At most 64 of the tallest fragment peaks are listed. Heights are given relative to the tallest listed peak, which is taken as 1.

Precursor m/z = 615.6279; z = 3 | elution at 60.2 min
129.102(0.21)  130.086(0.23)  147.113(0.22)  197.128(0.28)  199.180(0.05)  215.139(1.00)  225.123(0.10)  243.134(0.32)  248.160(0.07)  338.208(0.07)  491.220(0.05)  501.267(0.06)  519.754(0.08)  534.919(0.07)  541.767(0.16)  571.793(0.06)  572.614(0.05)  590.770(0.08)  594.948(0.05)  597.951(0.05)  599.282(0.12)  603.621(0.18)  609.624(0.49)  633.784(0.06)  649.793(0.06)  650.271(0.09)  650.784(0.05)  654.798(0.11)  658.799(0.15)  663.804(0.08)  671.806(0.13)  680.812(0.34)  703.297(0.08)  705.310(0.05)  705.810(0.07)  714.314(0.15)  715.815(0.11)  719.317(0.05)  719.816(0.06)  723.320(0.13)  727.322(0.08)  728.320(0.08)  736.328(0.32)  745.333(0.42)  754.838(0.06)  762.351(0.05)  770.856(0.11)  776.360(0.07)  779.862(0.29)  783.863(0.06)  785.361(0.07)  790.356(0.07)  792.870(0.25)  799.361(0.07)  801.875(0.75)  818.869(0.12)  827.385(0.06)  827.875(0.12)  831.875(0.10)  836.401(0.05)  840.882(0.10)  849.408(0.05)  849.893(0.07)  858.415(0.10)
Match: ELLEYDLQQREAATK with a calcium ion in place of two protons (+37.947 Da) (unlocalised) (probable)
Observed mass: 1843.862 Da
Fragment annotation: 147.113 [y(1)], 248.160 [y(2)], 599.282 [y(10)²⁺], 680.812 [y(11)²⁺], 745.333 [y(12)²⁺], 801.875 [y(13)²⁺], 534.919 [y(13)³⁺], 858.415 [y(14)²⁺], 572.614 [y(14)³⁺], 243.134 [b(2)], 663.804 [b(10)²⁺], 728.320 [b(11)²⁺], 799.361 [b(13)²⁺], 849.893 [b(14)²⁺], 129.102 [y(1)-H2O], 130.086 [y(1)-NH3], 501.267 [y(5)-H2O], 590.770 [y(10)-NH3²⁺], 671.806 [y(11)-H2O²⁺], 736.328 [y(12)-H2O²⁺], 792.870 [y(13)-H2O²⁺], 849.408 [y(14)-H2O²⁺], 225.123 [b(2)-H2O], 338.208 [b(3)-H2O], 654.798 [b(10)-H2O²⁺], 719.317 [b(11)-H2O²⁺], 719.816 [b(11)-NH3²⁺], 754.838 [b(12)-H2O²⁺], 790.356 [b(13)-H2O²⁺], 840.882 [b(14)-H2O²⁺], 215.139 [a(2)], 609.624 [precursor-H2O³⁺]

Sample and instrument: Digestion: trypsin. Spectra from Orbitrap Exploris 480, fragmentation method HCD.